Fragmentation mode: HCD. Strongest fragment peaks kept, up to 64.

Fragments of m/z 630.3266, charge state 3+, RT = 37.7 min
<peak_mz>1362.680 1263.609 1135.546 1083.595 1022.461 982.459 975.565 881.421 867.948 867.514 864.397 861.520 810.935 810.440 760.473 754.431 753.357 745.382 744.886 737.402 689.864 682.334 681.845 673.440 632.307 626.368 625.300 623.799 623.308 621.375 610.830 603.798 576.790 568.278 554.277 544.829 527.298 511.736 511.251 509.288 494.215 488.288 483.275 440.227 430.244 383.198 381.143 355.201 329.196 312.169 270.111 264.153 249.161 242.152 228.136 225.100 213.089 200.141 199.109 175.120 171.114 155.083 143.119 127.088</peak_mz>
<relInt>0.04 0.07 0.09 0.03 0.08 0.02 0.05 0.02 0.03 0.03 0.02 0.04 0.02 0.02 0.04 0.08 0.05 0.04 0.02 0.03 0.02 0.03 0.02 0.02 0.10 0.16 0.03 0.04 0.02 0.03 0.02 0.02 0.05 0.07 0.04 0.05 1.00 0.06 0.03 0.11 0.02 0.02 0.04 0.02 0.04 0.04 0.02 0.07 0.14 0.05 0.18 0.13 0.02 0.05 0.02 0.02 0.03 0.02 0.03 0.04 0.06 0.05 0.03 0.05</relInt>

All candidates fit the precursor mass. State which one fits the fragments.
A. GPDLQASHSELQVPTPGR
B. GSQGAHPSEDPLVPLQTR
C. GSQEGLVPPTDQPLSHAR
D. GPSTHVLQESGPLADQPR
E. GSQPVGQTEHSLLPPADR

A
b and y ions that find a matching peak: 25 for A, 2 for B, 1 for C, 4 for D and 1 for E.

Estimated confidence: 99%
Fragment ions: 175.120: y1; 329.196: y3; 430.244: y4; 527.298: y5; 264.153: y5++; 626.368: y6; 754.431: y7; 867.514: y8; 1083.595: y10; 610.830: y11++; 689.864: y13++; 810.440: y15++; 867.948: y16++; 155.083: b2; 270.111: b3; 383.198: b4; 511.251: b5; 1022.461: b10; 511.736: b10++; 1135.546: b11; 568.278: b11++; 1263.609: b12; 632.307: b12++; 1362.680: b13; 681.845: b13++; 312.169: y3-NH3; 509.288: y5-H2O; 737.402: y7-NH3; 744.886: y14-H2O++; 745.382: y14-NH3++; 623.308: b12-H2O++; 623.799: b12-NH3++; 127.088: a2; 355.201: a4; 171.114: PT-CO internal; 199.109: PT internal; 200.141: QV-CO internal; 213.089: PD internal; 225.100: SH internal; 228.136: QV internal; 242.152: LQ internal; 810.935: y15++ M+1